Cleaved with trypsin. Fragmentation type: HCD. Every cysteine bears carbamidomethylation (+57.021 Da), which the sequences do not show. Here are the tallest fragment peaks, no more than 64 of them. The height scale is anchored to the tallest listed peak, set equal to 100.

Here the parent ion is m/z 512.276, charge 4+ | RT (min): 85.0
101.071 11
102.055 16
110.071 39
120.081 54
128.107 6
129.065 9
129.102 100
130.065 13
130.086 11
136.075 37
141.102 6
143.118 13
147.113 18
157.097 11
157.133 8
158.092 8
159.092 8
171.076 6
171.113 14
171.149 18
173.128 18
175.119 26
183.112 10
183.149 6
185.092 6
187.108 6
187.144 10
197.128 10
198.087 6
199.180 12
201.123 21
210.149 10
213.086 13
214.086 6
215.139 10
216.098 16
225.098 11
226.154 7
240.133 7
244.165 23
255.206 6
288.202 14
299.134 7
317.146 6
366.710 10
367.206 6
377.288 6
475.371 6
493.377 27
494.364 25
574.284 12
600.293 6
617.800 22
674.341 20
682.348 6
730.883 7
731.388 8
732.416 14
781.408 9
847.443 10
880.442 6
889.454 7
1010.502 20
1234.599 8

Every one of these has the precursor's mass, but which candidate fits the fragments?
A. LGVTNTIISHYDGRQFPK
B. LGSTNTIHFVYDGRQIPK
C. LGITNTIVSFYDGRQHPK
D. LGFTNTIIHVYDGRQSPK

A, peptide LGVTNTIISHYDGRQFPK.

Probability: 99%
Assigned peaks: 147.11 [y1 +K]; 244.17 [y2 +P]; 732.42 [y6]; 366.71 [y6^2+]; 847.44 [y7 +D]; 1010.50 [y8 +Y]; 574.28 [y9^2+ +H]; 1234.60 [y10 +S]; 617.80 [y10^2+]; 674.34 [y11^2+ +I]; 730.88 [y12^2+ +I]; 781.41 [y13^2+ +T]; 171.11 [b2 +LG]; 129.10 [y1-18]; 130.09 [y1-17]; 226.15 [y2-18]; 880.44 [y15-17^2+]; 143.12 [a2]; 299.13 [TNT-18 internal]; 317.15 [TNT internal]; 101.07 [immonium Q]; 110.07 [immonium H]; 120.08 [immonium F]; 136.08 [immonium Y]; 731.39 [y12^2+ M+1]